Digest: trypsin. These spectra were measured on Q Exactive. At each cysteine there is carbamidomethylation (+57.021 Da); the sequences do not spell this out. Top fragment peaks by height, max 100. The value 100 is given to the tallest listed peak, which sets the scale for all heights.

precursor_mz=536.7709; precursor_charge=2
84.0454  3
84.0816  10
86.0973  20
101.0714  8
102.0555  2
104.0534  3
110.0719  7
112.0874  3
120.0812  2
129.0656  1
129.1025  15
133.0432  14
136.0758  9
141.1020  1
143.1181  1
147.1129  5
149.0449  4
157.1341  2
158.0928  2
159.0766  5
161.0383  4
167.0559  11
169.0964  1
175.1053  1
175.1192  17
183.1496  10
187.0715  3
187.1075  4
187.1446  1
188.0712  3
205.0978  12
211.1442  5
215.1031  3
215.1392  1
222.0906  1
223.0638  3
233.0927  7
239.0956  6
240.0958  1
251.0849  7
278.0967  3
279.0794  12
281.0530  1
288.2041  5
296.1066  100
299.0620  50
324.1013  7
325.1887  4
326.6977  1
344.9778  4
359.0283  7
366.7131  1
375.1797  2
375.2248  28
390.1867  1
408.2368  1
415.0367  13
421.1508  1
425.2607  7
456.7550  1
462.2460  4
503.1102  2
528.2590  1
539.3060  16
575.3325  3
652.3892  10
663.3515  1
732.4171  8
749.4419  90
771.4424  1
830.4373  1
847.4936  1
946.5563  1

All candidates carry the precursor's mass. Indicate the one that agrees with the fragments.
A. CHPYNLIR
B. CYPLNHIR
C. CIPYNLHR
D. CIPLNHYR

B, i.e. CYPLNHIR.

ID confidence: very strong
Ions assigned: {"y_1": 175.1192, "y_2": 288.2041, "y_3": 425.2607, "y_4": 539.3060, "y_5": 652.3892, "y_5 2+": 326.6977, "y_6": 749.4419, "y_6 2+": 375.2248, "y_7 2+": 456.7550, "b_2": 324.1013, "b_3": 421.1508, "y_1-NH3": 158.0928, "y_3-NH3": 408.2368, "y_6-NH3": 732.4171, "y_6-NH3 2+": 366.7131, "a_1": 133.0432, "a_2": 296.1066, "p-NH3 2+": 528.2590, "internal PL-CO": 183.1496, "internal PL": 211.1442, "internal PLN": 325.1887, "internal PLNH": 462.2460, "internal PLNHI": 575.3325, "immonium L/I": 86.0973, "immonium H": 110.0719, "immonium R-NH3": 112.0874, "immonium Y": 136.0758}